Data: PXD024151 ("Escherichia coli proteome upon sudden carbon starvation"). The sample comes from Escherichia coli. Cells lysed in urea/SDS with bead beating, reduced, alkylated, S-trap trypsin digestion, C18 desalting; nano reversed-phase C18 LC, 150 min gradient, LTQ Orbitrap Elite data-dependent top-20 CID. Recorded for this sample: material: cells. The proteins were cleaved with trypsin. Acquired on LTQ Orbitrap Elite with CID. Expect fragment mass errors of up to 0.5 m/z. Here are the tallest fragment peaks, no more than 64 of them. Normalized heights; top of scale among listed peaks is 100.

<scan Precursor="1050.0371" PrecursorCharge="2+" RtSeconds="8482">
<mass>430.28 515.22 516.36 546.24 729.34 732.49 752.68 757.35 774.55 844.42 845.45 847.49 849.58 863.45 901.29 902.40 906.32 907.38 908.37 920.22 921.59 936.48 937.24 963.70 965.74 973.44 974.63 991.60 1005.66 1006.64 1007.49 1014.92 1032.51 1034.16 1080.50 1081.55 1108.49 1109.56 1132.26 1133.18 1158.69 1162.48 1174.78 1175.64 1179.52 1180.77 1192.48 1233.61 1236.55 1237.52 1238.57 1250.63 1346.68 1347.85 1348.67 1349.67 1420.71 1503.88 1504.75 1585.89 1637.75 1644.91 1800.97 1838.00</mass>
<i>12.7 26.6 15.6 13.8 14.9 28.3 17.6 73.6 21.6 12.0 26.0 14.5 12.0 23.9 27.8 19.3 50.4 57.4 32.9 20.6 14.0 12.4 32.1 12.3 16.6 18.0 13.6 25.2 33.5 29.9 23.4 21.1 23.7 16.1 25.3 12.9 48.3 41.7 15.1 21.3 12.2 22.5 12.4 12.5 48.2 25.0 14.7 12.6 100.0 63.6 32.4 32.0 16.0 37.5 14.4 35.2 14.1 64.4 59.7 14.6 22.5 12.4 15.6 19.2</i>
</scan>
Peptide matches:
  AGQGSYDALGAGMYTLLSVPK [almost certain]
Molecular formula: C93H147N23O30S | Monoisotopic mass: 2098.0405 Da | Error: +9.1 ppm | Intensity explained: 30% | Cleavages seen: 8 of 20 | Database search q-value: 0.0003 | Neutral mass: 2098.060 Da
Peak annotations: 430.28: y4 | 757.35: y7 | 920.22: b10 | 1014.92: y20^2 | 1108.49: y10 | 1109.56: y10 13C | 1162.48: y11-17 | 1179.52: y11 | 1236.55: y12 | 1237.52: y12 13C | 1349.67: y13 | 1420.71: y14